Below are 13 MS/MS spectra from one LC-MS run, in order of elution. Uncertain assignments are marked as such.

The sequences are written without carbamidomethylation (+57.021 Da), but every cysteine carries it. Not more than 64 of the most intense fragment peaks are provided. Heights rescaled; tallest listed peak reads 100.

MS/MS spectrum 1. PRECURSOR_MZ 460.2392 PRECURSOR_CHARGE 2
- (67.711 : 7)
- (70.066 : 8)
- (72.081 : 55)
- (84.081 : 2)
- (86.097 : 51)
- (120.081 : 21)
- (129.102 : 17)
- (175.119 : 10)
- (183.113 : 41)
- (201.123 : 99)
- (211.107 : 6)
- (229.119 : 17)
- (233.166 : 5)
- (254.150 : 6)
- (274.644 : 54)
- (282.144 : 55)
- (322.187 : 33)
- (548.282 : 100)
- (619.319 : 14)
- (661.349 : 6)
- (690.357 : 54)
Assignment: EVAAPEFR with an M+1 precursor - 99%
PTMs: none
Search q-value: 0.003
Order not fixed by the main ion series: E1-V2, P5-E6
Assigned peaks:
immonium P 70.066
immonium V 72.081
immonium F 120.081
y1 175.119
a2 201.123
b2-18 211.107
b2 229.119
y4^2 274.644
b3-18 282.144
y2 322.187
y4 548.282
y5 619.319
y6 690.357

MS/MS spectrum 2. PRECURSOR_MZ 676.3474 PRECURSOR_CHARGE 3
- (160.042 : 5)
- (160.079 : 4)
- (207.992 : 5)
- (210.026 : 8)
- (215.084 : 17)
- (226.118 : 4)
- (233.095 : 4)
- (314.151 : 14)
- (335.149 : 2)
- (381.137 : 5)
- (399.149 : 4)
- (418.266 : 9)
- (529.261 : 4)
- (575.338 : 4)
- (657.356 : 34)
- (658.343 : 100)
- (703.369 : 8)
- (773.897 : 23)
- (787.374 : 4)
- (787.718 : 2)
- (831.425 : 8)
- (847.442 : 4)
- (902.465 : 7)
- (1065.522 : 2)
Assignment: MTVFPQKQYAQTEQAVR with an M+2 precursor - 90%
PTMs: none
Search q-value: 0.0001
Order not fixed by the main ion series: M1-T2, P5-Q8, T12-R17
Assigned peaks:
b2-18 215.084
b2 233.095
b3-18 314.151
y6 703.369
y13^2 773.897
y7 831.425
y14^2 847.442
y8 902.465
y9 1065.522

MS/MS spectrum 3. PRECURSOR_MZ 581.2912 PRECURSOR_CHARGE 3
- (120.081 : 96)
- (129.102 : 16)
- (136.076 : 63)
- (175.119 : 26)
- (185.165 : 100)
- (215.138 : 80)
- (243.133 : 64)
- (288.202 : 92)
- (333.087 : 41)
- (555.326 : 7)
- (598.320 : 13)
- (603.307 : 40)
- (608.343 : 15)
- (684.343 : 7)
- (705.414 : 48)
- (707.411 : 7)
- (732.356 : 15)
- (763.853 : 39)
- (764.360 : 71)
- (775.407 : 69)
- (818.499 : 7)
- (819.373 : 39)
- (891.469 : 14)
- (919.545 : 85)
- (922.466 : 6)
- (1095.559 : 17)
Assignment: RPTVTYGFSEEADIR with an M+1 precursor - 99%
PTMs: none
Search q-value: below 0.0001
Order not fixed by the main ion series: R1-T5, Y6-G7, E11-D13
Assigned peaks:
immonium F 120.081
immonium Y 136.076
y1 175.119
y2 288.202
b5 555.326
y5 603.307
y6 732.356
b7 775.407
y7 819.373
b8 922.466

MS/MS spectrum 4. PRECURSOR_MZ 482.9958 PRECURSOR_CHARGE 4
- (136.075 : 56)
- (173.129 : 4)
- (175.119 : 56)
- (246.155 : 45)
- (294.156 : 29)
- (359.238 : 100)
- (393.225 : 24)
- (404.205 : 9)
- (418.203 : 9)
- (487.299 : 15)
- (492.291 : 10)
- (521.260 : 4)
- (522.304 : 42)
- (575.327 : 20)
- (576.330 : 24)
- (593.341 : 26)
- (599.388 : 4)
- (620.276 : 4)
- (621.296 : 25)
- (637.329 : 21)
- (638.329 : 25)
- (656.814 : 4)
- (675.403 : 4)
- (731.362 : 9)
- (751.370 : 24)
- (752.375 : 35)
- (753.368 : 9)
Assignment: IGRDDLHFSAEAEQAIR with an M+1 precursor - 90%
PTMs: none
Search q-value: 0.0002
Order not fixed by the main ion series: I1-H7, F8-S9, A10-E11, A15-I16
Assigned peaks:
y1 175.119
y3 359.238
b7^2 404.205
y4 487.299
b9^2 521.260
b11^2 621.296
b12^2 656.814

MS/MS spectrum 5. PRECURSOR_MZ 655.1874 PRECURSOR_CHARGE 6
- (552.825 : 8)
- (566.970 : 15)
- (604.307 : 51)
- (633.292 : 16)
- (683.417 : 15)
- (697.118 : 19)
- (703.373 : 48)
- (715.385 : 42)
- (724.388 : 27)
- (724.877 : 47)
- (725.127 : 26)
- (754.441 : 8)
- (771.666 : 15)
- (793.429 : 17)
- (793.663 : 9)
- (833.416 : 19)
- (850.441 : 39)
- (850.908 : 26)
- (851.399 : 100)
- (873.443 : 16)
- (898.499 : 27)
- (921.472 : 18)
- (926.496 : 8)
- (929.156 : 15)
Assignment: KPGVVTTASGLQYEVVKKADGPQPKPTDVVTVHYEGK with an M+3 precursor - 55%; something else - 45%
Assigned peaks:
y5 633.292
b7 683.417
b8 754.441
y7 833.416
b10 898.499
y17^2 926.496

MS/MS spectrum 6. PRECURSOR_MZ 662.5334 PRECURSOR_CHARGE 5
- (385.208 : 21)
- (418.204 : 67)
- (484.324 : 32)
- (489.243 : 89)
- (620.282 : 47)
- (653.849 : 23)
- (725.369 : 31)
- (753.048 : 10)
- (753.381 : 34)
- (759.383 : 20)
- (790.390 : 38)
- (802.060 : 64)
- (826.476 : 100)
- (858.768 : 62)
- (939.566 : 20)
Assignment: RDSVIISLHCHNDRGTGIAATELGLMAGADR with an M+2 precursor - 25%; RDSVLISLHCHNDRGTGIAATELGLMAGADR with an M+2 precursor - 25%; RDSVIISLHCHN[Deamidated]DRGTGIAATELGLMAGADR with an M+1 precursor - 5%; something else - 45%
Assigned peaks, assuming the first:
y4 418.204
y5 489.243
y6 620.282
b20^3 725.369
y8 790.390
b22^3 802.060
b24^3 858.768

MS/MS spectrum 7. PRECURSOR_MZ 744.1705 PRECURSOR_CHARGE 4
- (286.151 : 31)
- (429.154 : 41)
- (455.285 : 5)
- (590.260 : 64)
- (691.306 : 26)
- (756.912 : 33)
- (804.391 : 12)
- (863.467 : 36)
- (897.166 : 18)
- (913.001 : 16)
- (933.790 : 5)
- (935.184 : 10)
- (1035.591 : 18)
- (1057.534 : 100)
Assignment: GLIEARPLGQIVNVSSGQTHSLREVIAK with an M+1 precursor - 60%; something else - 40%
Assigned peaks:
y14^2 756.912
y16^2 863.467
y25^3 897.166
y17^2 913.001
b10 1035.591

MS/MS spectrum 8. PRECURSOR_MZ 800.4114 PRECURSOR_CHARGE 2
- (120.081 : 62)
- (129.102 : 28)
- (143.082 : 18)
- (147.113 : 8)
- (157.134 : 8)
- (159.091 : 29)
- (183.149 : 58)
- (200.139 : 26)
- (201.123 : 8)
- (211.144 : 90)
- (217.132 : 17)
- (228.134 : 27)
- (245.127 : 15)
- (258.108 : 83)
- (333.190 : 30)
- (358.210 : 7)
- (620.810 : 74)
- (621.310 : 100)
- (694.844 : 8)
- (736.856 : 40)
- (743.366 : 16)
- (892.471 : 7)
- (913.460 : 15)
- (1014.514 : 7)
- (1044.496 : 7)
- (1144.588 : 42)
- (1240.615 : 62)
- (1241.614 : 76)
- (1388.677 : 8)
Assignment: LPFPVMHVDTQWK with an M+2 precursor - 99%
PTMs: none
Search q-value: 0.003
Order not fixed by the main ion series: L1-P2, P4-V5, H7-Q11
Assigned peaks:
immonium F 120.081
y1-18 129.102
y1 147.113
immonium W 159.091
a2 183.149
b2 211.144
internal PF-28 217.132
internal PF 245.127
y2 333.190
b3 358.210
y10^2 620.810
y10^2 iso1 621.310
y7 913.460
y8 1044.496
y10 1240.615
y10 iso1 1241.614

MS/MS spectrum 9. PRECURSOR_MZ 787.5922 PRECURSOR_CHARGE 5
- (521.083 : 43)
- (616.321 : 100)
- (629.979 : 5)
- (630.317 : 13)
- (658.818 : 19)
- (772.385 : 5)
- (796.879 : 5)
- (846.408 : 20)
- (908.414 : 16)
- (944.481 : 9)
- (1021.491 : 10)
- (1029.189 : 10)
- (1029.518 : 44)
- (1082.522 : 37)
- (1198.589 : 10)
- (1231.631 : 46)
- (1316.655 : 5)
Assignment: LLEEQYAPSLVVGHHADGGAPVVFEPHPTYDNLFGR with an M+2 precursor - 45%; LLEEQ[Deamidated]YAPSLVVGHHADGGAPVVFEPHPTYDNLFGR with an M+1 precursor - 15%; something else - 40%
A deamidated peptide is hard to tell from a heavier isotope of the unmodified one.
Assigned peaks, assuming the first:
y16^3 629.979
y16^3 iso1 630.317
y11^2 658.818
y13^2 796.879
y14^2 846.408
b8 944.481
y29^3 1029.189
y29^3 iso1 1029.518
y9 1082.522
y22^2 1198.589
y11 1316.655

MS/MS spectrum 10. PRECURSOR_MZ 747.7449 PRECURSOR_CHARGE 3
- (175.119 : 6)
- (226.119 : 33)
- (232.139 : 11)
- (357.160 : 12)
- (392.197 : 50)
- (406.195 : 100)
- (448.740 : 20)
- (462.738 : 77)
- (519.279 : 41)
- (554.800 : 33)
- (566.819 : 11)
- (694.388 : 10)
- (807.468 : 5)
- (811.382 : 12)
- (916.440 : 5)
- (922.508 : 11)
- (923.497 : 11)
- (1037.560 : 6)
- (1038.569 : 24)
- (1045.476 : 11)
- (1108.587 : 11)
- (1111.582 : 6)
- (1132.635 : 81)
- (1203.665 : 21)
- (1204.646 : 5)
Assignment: AADRYPHLLAPLDLGFTTLR with an M+1 precursor - 90%
PTMs: none
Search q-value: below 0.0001
Order not fixed by the main ion series: A1-H7, P11-L12, G15-L19
Assigned peaks:
y1 175.119
b7^2 406.195
b8^2 462.738
b9^2 519.279
b10^2 554.800
y10^2 566.819
y6 694.388
y7 807.468
b7 811.382
y8 922.508
b9 1037.560
b9 iso1 1038.569
b10 1108.587
y10 1132.635
y11 1203.665

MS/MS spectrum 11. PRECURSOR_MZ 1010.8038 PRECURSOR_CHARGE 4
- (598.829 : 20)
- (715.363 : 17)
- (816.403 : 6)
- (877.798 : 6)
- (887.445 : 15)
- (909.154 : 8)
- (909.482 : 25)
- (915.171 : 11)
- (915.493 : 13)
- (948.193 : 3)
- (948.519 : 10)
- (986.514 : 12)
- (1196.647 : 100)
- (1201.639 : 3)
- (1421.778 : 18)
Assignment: IDRLSVVSNKFINTMTQKPTVEQLVPLVATPDQDLK with an M+2 precursor - 55%; something else - 45%
Assigned peaks:
y11^2 598.829
y6 715.363
y7 816.403
y8 887.445
b24^3 915.171
b25^3 948.193
y9 986.514
y11 1196.647
b25^2 1421.778

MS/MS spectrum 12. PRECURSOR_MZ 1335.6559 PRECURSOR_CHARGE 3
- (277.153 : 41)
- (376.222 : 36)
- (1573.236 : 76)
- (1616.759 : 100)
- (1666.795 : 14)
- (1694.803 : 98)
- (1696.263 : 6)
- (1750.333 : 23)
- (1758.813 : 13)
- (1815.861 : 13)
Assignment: YLVLQGVSPAQLELVSYGEERPVATGN[Deamidated]DEQSWAQNR - 15%; YLVLQGVSPAQLELVSYGEERPVATGNDEQSWAQN[Deamidated]R - 15%; YLVLQGVSPAQLELVSYGEERPVATGNDEQSWAQ[Deamidated]NR - 5%; YLVLQGVSPAQ[Deamidated]LELVSYGEERPVATGNDEQSWAQNR - 5%; something else - 60%
The peaks do not settle the modification site.
Assigned peaks, assuming the first:
b2 277.153
b3 376.222
y28^2 1573.236
y29^2 1616.759
y31^2 1694.803
b32-18^2 1750.333
y32^2 1758.813

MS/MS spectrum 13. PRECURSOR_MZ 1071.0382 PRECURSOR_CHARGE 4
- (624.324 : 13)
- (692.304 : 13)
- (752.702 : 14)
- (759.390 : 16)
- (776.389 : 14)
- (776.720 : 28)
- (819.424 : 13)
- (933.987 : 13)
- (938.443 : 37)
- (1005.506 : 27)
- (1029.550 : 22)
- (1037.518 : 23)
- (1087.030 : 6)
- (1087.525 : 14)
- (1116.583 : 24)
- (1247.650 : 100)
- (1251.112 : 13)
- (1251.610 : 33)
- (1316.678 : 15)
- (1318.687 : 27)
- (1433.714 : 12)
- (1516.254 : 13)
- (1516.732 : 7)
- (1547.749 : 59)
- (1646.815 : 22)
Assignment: RQPGSSFKPFIYSAALDSGYTASSLVNDAPIVFVDESVDK with an M+3 precursor - 90%
PTMs: none
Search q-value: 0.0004
Order not fixed by the main ion series: R1-S5, S6-A15, L16-G19, T21-L25, P30-I31, F33-V34, D35-K40
Assigned peaks:
y11^2 624.324
y6 692.304
b15^2 819.424
y8 938.443
b19^2 1005.506
y9 1037.518
b20^2 1087.030
b20^2 iso1 1087.525
y11 1247.650
b24-18^2 1251.112
y35^3 1251.610
b25^2 1316.678
y12 1318.687
y13 1433.714
b29^2 1516.254
y14 1547.749
y15 1646.815

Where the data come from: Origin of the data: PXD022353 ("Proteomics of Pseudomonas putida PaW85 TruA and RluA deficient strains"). Taxonomy: Pseudomonas putida KT2440. Recorded for this sample: strain: PaW85 (KT2440 isogenic); material: whole cells; genotype: wild type; medium: M9 glucose + casamino acids; time: mid-log phase. Proteolytic enzyme: trypsin. Instrument of acquisition: LTQ Orbitrap XL.